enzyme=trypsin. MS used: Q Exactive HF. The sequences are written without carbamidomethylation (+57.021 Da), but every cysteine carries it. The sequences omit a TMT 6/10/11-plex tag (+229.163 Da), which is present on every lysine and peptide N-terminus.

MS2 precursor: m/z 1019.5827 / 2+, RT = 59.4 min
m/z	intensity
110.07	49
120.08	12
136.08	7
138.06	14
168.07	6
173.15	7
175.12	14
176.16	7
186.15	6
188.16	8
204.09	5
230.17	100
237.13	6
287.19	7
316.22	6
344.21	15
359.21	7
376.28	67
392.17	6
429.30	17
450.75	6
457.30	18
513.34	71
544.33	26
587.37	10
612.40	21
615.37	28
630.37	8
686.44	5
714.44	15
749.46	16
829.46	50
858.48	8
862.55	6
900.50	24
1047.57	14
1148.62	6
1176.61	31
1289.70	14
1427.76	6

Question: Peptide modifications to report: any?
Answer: No reportable modification.

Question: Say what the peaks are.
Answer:
  110.07 imm. H
  120.08 imm. F
  230.17 whole tag
  237.13 int HV
  287.19 b1
  316.22 a2
  344.21 b2
  376.28 y1
  429.30 a3
  457.30 b3
  513.34 y2
  544.33 b4
  587.37 a5
  612.40 y3
  615.37 b5
  686.44 a6
  714.44 b6
  749.46 y4
  829.46 b7
  862.55 y5
  900.50 b8
  1047.57 b9
  1148.62 a10
  1176.61 b10
  1289.70 b11

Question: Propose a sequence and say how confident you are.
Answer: GGLSAVDAFEIHVHK (high, 99%)

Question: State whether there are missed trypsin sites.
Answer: None were missed.